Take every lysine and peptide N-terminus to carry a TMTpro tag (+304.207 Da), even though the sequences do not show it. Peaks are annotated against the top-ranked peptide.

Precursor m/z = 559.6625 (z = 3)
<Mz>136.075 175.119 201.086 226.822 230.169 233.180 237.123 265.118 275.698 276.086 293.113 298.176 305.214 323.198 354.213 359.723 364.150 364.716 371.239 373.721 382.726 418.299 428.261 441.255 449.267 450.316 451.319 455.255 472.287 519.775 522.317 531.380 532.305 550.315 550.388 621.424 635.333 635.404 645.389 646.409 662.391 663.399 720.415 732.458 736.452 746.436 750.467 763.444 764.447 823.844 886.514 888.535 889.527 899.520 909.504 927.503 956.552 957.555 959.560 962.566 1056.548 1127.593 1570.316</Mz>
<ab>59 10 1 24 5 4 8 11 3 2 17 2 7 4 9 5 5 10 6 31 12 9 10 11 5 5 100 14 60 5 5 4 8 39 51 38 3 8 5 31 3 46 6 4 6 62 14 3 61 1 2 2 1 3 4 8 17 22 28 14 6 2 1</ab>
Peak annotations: 451.319 -> y1 +K; 550.388 -> y2 +V; 275.698 -> y2++; 621.424 -> y3 +A; 750.467 -> y4 +E; 449.267 -> b2 +SG; 550.315 -> b3 +T; 663.399 -> b4 +L; 764.447 -> b5 +T; 927.503 -> b6 +Y; 1056.548 -> b7 +E; 1127.593 -> b8 +A; 732.458 -> y4-H2O; 532.305 -> b3-H2O; 645.389 -> b4-H2O; 746.436 -> b5-H2O; 909.504 -> b6-H2O; 522.317 -> a3; 635.404 -> a4; 736.452 -> a5; 899.520 -> a6; 201.086 -> internal EA; 237.123 -> internal TY-CO; 265.118 -> internal TY; 293.113 -> internal YE; 364.150 -> internal YEA; 136.075 -> immonium Y; 305.214 -> intact tag
Peptide candidates:
#1 SGTLTYEAVK (confidence 99%)
PTMs: only the fixed ones
Chemical formula: C63[13C]14H127N13[15N]4O23
Share of listed intensity explained: 61%
Backbone bonds with an ion: 8 of 9
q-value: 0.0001
Observed mass: 1675.966 Da

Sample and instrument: Digestion protease: trypsin. The measurements were made on Orbitrap Fusion Lumos.